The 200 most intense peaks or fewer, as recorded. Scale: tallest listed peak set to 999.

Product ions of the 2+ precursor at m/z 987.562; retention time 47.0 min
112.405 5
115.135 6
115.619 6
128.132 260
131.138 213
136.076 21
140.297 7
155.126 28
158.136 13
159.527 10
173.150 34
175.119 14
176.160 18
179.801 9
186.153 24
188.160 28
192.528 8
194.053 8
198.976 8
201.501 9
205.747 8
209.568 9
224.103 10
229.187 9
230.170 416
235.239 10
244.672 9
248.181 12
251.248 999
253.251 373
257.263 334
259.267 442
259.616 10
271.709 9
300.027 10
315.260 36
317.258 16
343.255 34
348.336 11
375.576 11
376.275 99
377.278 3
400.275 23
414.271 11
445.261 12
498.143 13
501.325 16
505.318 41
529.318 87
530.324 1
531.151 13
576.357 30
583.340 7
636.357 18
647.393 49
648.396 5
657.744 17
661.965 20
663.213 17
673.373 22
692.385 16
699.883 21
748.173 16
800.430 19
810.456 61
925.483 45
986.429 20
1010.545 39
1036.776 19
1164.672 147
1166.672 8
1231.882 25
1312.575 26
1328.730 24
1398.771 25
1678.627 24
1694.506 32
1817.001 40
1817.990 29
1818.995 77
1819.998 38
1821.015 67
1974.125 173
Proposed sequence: (+229.16)-LGEYK(+229.16)DYAAEK(+229.16) 99%
Mods: a TMT 6/10/11-plex tag on the N-terminus, a TMT 6/10/11-plex tag on K5 and a TMT 6/10/11-plex tag on K11; Chemical formula: C82[13C]12H147N16[15N]3O26; Taxon: Pisum sativum
Matched peaks: whole tag at 230.170; reporter at 128.132; reporter at 131.138; prec at 1974.125; b6 at 1164.672; y1 at 376.275; b3 at 529.318; y5 at 810.456; y4 at 647.393; y6 at 925.483; y2 at 505.318; a1 at 315.260; b1 at 343.255; y3 at 576.357; b8 at 1398.771; b2 at 400.275; imm. Y at 136.076; b8^2 at 699.883; a3 at 501.325; b4 at 692.385; y4 13C at 648.396; y1 13C at 377.278; b3 13C at 530.324

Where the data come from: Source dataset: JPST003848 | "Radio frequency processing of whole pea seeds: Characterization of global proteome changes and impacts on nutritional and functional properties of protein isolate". The sample was obtained from Lathyrus oleraceus subsp. oleraceus. Experimental condition: material: seed protein isolate. The peptides result from digestion with trypsin. The mass spectrometer used for acquisition was Q Exactive.